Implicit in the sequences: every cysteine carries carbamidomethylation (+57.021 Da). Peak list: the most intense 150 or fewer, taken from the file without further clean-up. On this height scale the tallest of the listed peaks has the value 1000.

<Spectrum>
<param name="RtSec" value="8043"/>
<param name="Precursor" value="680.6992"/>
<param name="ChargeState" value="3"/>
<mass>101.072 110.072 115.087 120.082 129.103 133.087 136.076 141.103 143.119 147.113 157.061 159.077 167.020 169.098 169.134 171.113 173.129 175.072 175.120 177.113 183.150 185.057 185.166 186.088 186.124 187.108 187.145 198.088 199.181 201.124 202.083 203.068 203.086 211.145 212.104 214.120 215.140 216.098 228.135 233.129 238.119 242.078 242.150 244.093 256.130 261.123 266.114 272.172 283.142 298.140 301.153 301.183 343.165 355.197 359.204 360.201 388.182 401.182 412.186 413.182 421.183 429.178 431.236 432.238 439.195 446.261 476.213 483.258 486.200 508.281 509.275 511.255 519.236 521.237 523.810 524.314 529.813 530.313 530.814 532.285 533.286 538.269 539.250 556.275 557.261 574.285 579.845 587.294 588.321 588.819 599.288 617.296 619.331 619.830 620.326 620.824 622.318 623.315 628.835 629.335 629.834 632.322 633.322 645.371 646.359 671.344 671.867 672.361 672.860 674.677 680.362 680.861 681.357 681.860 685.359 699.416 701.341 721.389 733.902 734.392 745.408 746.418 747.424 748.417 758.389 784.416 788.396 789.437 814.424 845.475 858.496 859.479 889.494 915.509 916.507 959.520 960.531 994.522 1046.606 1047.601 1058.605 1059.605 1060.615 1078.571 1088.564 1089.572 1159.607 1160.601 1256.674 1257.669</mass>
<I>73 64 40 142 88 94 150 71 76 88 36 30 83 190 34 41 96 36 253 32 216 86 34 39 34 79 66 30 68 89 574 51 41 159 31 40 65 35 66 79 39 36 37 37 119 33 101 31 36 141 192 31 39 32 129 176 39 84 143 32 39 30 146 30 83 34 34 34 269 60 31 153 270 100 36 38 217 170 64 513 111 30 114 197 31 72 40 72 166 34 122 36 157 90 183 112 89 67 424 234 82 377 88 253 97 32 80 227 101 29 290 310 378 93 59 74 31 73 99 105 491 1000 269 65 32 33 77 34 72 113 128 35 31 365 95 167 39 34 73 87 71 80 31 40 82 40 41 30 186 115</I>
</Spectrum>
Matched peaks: 175.12 (y1 +R) | 360.20 (y3 +GQ) | 431.24 (y4 +A) | 532.29 (y5 +T) | 645.37 (y6 +I) | 746.42 (y7 +T) | 845.48 (y8 +V) | 959.52 (y9 +N) | 1088.56 (y10 +E) | 1159.61 (y11 +A) | 1256.67 (y12 +P) | 628.84 (y12 2+) | 733.90 (y14 2+ +PL) | 202.08 (b2 +SN) | 301.15 (b3 +V) | 388.18 (b4 +S) | 574.29 (b6 +SV) | 671.34 (b7 +P) | 784.42 (b8 +L) | 620.33 (y12-NH3 2+) | 185.06 (b2-NH3) | 283.14 (b3-H2O) | 556.28 (b6-H2O) | 557.26 (b6-NH3) | 298.14 (internal-PAE) | 343.17 (internal-ENV) | 412.19 (internal-PAEN) | 508.28 (internal-PLPAE) | 511.26 (internal-PAENV) | 622.32 (internal-PLPAEN) | 101.07 (immonium Q) | 203.09 (b2 isotope) | 432.24 (y4 isotope) | 533.29 (y5 isotope) | 620.82 (y12-NH3 2+ isotope) | 629.34 (y12 2+ isotope) | 629.83 (y12 2+ 2nd isotope) | 747.42 (y7 isotope) | 960.53 (y9 isotope) | 1089.57 (y10 isotope) | 1160.60 (y11 isotope) | 1257.67 (y12 isotope)
Candidates:
1) SNVSSVPLPAENVTITAGQR - 0.99
Molecular formula: C86H146N26O31
Monoisotopic mass: 2039.0647 Da
Precursor error: +5.4 ppm
Share of listed intensity explained: 40%
Protein: Ubiquitin-associated protein 2-like (UBAP2L, Q14157)
Protein positions: 262-281
Measured neutral mass: 2039.076 Da

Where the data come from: The sample derives from Homo sapiens. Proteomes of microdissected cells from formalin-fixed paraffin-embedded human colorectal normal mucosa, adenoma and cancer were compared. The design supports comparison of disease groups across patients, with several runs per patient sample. Recorded for this sample: material: colorectal tissue, microdissected cells (FFPE); clinical group: cancer. Which fragmentation method? HCD.